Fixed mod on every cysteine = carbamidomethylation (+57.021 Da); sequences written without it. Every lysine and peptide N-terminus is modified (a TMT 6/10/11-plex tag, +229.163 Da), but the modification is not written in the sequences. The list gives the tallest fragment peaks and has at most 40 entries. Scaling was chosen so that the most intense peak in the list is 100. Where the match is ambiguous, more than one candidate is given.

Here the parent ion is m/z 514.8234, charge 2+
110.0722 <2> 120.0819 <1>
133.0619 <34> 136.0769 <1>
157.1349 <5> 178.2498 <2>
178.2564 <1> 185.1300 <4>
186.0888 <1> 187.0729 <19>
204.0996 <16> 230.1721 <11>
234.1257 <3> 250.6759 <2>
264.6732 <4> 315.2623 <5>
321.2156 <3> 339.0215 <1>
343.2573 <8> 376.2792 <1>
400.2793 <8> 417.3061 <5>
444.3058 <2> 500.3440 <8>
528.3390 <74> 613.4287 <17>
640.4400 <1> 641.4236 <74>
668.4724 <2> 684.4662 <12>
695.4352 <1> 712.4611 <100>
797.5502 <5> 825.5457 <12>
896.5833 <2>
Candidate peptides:
1. ANIIAIAN, probability 99%
Modified residues: only the fixed ones; Matched intensity: 88%; Bonds covered: 5 of 7; Organism: Desulfitobacterium hafniense
Explained peaks: y1 at 133.0619; int(IA-CO) at 157.1349; int(IA) at 185.1300; y2-H2O at 186.0888; y2-NH3 at 187.0729; y2 at 204.0996; tag ion at 230.1721; a3 at 500.3440; b3 at 528.3390; a4 at 613.4287; b4 at 641.4236; a5 at 684.4662; b5-NH3 at 695.4352; b5 at 712.4611; a6 at 797.5502; b6 at 825.5457; b7 at 896.5833

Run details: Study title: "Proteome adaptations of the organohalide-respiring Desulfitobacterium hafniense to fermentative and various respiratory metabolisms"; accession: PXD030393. organism=Desulfitobacterium hafniense DCB-2. Sample conditions: strain: DCB-2; material: cells; extract: OFF-Gel peptide fraction; fraction: 04. Peptides were produced with trypsin as the protease. The spectra come from Orbitrap Fusion Lumos, and fragmentation was by HCD.